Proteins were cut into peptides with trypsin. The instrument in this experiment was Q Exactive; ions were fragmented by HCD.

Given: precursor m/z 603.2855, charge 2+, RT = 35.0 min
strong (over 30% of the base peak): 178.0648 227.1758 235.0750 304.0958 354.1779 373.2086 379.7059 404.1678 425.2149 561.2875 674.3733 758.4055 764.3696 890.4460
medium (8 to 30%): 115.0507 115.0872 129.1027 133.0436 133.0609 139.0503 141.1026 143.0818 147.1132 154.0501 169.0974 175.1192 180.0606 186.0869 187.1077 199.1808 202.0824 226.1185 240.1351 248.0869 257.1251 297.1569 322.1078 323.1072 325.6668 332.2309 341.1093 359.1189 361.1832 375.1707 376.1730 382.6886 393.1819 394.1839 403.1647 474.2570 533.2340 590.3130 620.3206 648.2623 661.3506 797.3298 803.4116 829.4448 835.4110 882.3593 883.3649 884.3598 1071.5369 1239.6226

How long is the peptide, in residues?
12 residues long.

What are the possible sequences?
GGSNSELSTPEK, 0.99

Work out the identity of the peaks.
373.2086 y3 | 674.3733 y6 | 561.2875 y5 | 890.4460 y8 | 803.4116 y7 | 147.1132 y1 | 202.0824 b3 | 129.1027 y1-H2O | 474.2570 y4 | 115.0507 b2